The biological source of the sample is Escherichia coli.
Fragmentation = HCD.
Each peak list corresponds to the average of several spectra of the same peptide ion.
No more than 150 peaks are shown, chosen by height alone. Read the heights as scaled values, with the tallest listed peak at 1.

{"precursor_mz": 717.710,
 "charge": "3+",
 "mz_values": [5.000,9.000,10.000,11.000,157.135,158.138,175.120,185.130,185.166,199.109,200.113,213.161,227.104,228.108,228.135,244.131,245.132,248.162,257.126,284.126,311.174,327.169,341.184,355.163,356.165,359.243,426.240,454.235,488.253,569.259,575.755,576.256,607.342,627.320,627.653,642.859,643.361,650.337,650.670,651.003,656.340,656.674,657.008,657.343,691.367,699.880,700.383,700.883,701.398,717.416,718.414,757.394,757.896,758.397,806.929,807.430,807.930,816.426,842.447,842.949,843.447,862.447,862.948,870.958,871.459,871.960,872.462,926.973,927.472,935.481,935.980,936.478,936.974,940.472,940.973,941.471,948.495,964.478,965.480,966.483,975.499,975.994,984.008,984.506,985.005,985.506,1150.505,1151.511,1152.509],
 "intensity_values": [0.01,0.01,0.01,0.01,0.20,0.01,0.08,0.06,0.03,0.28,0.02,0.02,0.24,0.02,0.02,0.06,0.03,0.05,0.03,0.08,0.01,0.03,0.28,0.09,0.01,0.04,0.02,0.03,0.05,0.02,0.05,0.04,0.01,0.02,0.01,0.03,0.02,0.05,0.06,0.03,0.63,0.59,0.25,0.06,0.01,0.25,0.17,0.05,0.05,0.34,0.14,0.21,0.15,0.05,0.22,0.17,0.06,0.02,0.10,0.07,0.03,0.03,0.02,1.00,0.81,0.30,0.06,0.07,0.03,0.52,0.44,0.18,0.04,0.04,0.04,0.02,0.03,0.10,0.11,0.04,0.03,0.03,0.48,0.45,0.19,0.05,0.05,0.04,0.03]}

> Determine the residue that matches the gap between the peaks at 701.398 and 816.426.
Difference 115.028, in line with aspartate (D) (residue mass 115.027).

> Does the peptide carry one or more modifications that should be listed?
No modifications to list.

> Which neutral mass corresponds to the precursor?
Evaluating 3 × (m/z − 1.00728) gives 2150.108 Da.

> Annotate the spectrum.
| m/z | ion |
|---|---|
| 175.120 | y1 |
| 359.243 | y3 |
| 701.398 | y6 |
| 816.426 | y7 |
| 607.342 | y10(2+) |
| 642.859 | y11(2+) |
| 699.880 | y12(2+) |
| 757.394 | y13(2+) |
| 806.929 | y14(2+) |
| 842.447 | y15(2+) |
| 870.958 | y16(2+) |
| 935.481 | y17(2+) |
| 984.008 | y18(2+) |
| 656.340 | y18(3+) |
| 185.130 | b2 |
| 691.367 | y12-NH3(2+) |
| 862.447 | y16-NH3(2+) |
| 926.973 | y17-NH3(2+) |
| 975.499 | y18-NH3(2+) |
| 157.135 | a2 |
| 199.109 | int. PE-CO |
| 227.104 | int. PE |
| 228.135 | int. GAV |
| 284.126 | int. PEG |
| 355.163 | int. PEGA |
| 454.235 | int. PEGAV |
| 569.259 | int. PEGAVD |
| 158.138 | a2 iso1 |
| 200.113 | int. PE-CO iso1 |
| 228.108 | int. PE iso1 |
| 356.165 | int. PEGA iso1 |
| 643.361 | y11(2+) iso1 |
| 656.674 | y18(3+) iso1 |
| 657.008 | y18(3+) iso2 |
| 657.343 | y18(3+) iso3 |
| 700.383 | y12(2+) iso1 |
| 700.883 | y12(2+) iso2 |
| 757.896 | y13(2+) iso1 |
| 758.397 | y13(2+) iso2 |
| 807.430 | y14(2+) iso1 |
| 807.930 | y14(2+) iso2 |
| 842.949 | y15(2+) iso1 |
| 843.447 | y15(2+) iso2 |
| 862.948 | y16-NH3(2+) iso1 |
| 871.459 | y16(2+) iso1 |
| 871.960 | y16(2+) iso2 |
| 872.462 | y16(2+) iso3 |
| 927.472 | y17-NH3(2+) iso1 |
| 935.980 | y17(2+) iso1 |
| 936.478 | y17(2+) iso2 |
| 936.974 | y17(2+) iso3 |
| 975.994 | y18-NH3(2+) iso1 |
| 984.506 | y18(2+) iso1 |
| 985.005 | y18(2+) iso2 |
| 985.506 | y18(2+) iso3 |

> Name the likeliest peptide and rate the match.
1. AIPEGAVDNAQLRDVNEAIR - 0.99